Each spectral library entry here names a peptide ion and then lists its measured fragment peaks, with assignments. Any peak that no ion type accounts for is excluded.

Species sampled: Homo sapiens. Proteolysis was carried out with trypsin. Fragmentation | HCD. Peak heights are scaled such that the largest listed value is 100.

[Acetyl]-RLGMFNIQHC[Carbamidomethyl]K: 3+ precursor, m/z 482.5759
101.071 7 Q immonium
104.052 13 M immonium
110.071 17 H immonium
120.081 100 F immonium
129.102 9 y1-18
147.113 13 y1
262.121 7 FN internal
266.127 5 QH internal
278.123 5 y4-17^2+
298.098 8 HC[Carbamidomethyl] internal
307.143 31 y2
343.178 7 y5^2+
369.225 29 b3
444.203 24 y3
472.271 11 a4
476.901 16 parent-17^3+
500.265 71 b4
555.232 17 y4-17
572.261 23 y4
619.339 12 a5
647.334 37 b5
685.343 17 y5
733.386 6 a6
761.376 45 b6
782.360 9 y6-17
799.387 14 y6
Conf.: 0.99

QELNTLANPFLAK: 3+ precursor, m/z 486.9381
101.071 12 a1
102.055 15 E immonium
120.081 83 F immonium
129.102 100 y1-18
130.086 26 y1-17
147.113 52 y1
201.124 13 y2-17
331.233 14 y3
478.298 10 y4
568.270 15 b5-18
569.254 26 b5-17
575.350 43 y5
586.278 15 b5
689.389 10 y6
760.428 44 y7
Conf.: 0.99

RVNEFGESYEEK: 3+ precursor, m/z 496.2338
120.081 66 F immonium
129.103 25 y1-18
136.076 8 Y immonium
147.113 4 y1
187.072 13 GE internal
276.156 10 y2
370.220 10 b3
405.199 5 y3
499.263 100 b4
568.263 9 y4
646.336 18 b5
655.295 40 y5
703.357 18 b6
784.338 12 y6
823.355 8 y7-18
832.397 5 b7
841.358 55 y7
Conf.: 0.99